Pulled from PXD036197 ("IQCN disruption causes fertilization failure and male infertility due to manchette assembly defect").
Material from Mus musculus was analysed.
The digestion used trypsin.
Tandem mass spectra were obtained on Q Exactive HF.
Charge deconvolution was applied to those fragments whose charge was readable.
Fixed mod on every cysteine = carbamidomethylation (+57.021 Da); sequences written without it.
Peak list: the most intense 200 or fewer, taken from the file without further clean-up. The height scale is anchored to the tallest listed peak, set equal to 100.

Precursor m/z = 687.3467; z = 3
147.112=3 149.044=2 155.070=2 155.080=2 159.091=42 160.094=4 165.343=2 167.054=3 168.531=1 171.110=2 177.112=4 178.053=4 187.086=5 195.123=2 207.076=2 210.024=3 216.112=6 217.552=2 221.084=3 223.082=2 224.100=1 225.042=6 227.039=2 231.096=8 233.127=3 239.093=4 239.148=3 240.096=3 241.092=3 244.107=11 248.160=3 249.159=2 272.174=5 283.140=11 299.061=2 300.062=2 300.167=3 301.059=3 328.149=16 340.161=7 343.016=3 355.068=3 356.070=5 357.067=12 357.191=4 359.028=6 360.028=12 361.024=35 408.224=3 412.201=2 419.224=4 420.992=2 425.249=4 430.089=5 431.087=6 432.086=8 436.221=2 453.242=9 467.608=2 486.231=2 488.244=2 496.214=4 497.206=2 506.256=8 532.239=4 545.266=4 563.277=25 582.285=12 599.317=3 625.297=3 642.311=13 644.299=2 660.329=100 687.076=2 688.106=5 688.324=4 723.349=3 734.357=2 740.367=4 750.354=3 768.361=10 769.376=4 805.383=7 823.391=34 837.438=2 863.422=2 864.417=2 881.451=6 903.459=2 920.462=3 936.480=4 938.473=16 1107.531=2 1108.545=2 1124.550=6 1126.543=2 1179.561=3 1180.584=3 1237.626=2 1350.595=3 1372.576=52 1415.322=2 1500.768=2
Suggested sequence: PGQGLEWIGWIYPGSGNTK
P(correct): 0.99
Not ruled out: none
Mods: none | Molecular formula: C96H138N24O27 | Calculated monoisotopic mass: 2059.0163 Da | Mass error: +0.9 ppm | Bonds covered: 16 of 18 | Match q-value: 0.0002 | Precursor neutral mass: 2059.018 Da
Assignments: 147.11 [y(1)]; 155.08 [b(2)]; 159.09 [imm. W]; 160.09 [imm. W isotope]; 171.11 [internal GL]; 216.11 [internal GW-CO]; 244.11 [internal GW]; 248.16 [y(2)]; 272.17 [internal WI-CO]; 283.14 [b(3)]; 300.17 [internal WI]; 340.16 [b(4)]; 357.19 [internal WIG]; 412.20 [y(8)²⁺]; 419.22 [y(4)]; 425.25 [a(5)]; 436.22 [b(5)-NH3]; 453.24 [b(5)]; 486.23 [internal GLEW]; 488.24 [y(5)-H2O]; 506.26 [y(5)]; 545.27 [y(6)-H2O]; 563.28 [y(6)]; 582.29 [b(6)]; 642.31 [y(7)-H2O]; 660.33 [y(7)]; 740.37 [a(7)]; 750.35 [b(7)-H2O]; 768.36 [b(7)]; 805.38 [y(8)-H2O]; 823.39 [y(8)]; 864.42 [b(8)-NH3]; 881.45 [b(8)]; 920.46 [b(9)-H2O]; 936.48 [y(9)]; 938.47 [b(9)]; 1107.53 [b(10)-NH3]; 1124.55 [b(10)]; 1179.56 [y(11)]; 1237.63 [b(11)]